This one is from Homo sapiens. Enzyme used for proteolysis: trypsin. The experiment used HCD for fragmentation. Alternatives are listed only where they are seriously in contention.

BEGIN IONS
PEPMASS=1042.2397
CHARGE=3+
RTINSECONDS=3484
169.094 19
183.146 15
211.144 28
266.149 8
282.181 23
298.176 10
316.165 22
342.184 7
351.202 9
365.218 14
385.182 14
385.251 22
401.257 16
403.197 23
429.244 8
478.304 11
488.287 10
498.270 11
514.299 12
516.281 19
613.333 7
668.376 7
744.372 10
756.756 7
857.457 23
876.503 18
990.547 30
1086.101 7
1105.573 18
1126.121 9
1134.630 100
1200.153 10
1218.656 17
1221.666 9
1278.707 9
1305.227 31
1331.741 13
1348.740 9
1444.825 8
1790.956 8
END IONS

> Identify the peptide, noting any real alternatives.
LPAFSPLMPPAVISQMLLLDNPHKEPIR
Assignment confidence: 99%

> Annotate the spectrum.
a2 at 183.15, b2 at 211.14, PPA internal at 266.15, b3 at 282.18, SPL internal at 298.18, PAF internal at 316.17, PLM internal at 342.18, PPAV internal at 365.22, PAFS internal at 403.20, PPAVI internal at 478.30, a5 at 488.29, b5-H2O at 498.27, y4 at 514.30, b5 at 516.28, b6 at 613.33, b8 at 857.46, y7 at 876.50, y8 at 990.55, y19++ at 1086.10, y9 at 1105.57, y20-NH3++ at 1126.12, y20++ at 1134.63, y21++ at 1200.15, y10 at 1218.66, b12 at 1221.67, y23++ at 1305.23, y11 at 1331.74, y24++ at 1348.74, y12 at 1444.83, y15 at 1790.96

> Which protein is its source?
ADP-ribosylation factor-binding protein GGA2 (GGA2, Q9UJY4), residues 554 to 581.

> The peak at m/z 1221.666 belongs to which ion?
The peak at m/z 1221.666 belongs to b12, i.e. the first 12 residues (LPAFSPLMPPAV), charge 1+.